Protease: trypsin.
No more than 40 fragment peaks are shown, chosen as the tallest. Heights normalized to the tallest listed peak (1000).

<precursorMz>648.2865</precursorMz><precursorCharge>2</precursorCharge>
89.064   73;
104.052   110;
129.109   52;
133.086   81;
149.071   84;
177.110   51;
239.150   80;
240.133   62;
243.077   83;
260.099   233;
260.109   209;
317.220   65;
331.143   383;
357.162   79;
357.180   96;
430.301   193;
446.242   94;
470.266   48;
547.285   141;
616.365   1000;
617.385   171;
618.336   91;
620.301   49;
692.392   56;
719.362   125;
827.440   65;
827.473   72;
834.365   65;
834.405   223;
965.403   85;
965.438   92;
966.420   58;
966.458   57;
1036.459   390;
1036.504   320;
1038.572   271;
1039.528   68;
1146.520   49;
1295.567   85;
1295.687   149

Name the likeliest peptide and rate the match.
MQAMDTATNNAK, probability 0.99

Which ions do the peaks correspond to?
- 104.052: immonium M
- 243.077: b2-NH3
- 260.109: b2
- 331.143: b3
- 446.242: y4
- 547.285: y5
- 719.362: y7
- 834.405: y8
- 965.438: y9
- 1036.459: y10
- 1146.520: y11-H2O
- 1295.567: parent

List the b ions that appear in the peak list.
b2 and b3.

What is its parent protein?
ATP synthase gamma chain (atpG, P56082, Helicobacter pylori), residues 257 to 268.

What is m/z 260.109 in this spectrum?
At m/z 260.109: b2, corresponding to the first 2 residues (MQ), charge 1+.